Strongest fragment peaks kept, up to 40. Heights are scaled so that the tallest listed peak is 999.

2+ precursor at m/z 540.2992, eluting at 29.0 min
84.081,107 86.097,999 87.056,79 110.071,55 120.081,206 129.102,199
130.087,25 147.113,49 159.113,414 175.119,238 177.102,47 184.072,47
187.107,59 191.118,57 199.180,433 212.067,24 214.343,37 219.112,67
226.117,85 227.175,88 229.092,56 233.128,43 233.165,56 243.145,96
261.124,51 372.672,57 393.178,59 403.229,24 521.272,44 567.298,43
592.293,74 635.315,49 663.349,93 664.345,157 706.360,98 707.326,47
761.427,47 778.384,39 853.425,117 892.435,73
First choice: IIFANKMDK
P(correct): 0.99
Modifications: none | Theoretical neutral mass: 1078.5845 Da | Matched intensity: 60% | Source protein: Elongation factor G (fusA, N0B7G1) | Measured neutral mass: 1078.584 Da | Order not fixed by the main ion series: M7-D8
Annotation: imm K-NH3 84.08, imm L/I 86.10, imm N 87.06, imm F 120.08, y1-H2O 129.10, y1-NH3 130.09, y1 147.11, int(FA-CO) 191.12, a2 199.18, int(FA) 219.11, b2 227.18, int(NK) 243.15, y3 393.18, y4 521.27, y5 635.32, y6 706.36, y7 853.43

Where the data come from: The sample was prepared from Hyphomicrobium sp. MC8b. The sample: strain: MC8b; material: cells; medium: mineral minimal medium; time: exponential phase; genome: PRJEB40967. The protease here was trypsin. The instrument in this experiment was Q Exactive HF.